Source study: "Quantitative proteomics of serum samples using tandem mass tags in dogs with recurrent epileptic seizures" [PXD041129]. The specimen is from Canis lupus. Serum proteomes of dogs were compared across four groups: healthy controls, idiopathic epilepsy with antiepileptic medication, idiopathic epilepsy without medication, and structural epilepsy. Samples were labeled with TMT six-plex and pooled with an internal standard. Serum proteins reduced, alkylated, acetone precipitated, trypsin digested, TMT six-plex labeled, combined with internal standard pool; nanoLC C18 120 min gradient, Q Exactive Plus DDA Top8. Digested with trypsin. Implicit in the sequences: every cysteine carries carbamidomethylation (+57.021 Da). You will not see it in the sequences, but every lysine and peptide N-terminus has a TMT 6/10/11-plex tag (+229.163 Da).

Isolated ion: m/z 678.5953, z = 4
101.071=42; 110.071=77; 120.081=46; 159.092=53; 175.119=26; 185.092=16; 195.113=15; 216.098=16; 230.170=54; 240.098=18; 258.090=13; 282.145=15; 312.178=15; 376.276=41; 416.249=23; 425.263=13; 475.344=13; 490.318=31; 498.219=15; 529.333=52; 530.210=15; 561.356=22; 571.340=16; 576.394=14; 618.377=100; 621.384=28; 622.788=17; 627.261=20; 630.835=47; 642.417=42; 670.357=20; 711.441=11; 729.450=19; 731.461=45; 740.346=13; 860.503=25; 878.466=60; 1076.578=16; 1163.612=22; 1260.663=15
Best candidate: WLLSQQQADGSFQDPCPVLHR, fairly high, 90%
PTMs: only the fixed ones
Mass error: +1.2 ppm
Bonds covered: 9 of 20
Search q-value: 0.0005
Measured neutral mass: 2710.352 Da
Peak assignments:
mz,ion
175.119,y1+
312.178,y2+
425.263,y3+
621.384,y5+
878.466,y7+
416.249,b1+
529.333,b2+
642.417,b3+
729.450,b4+
711.441,b4-H2O+
216.098,int. SQ
258.090,int. PC
101.071,Imm-Q
110.071,Imm-H
120.081,Imm-F
159.092,Imm-W
230.170,cleaved tag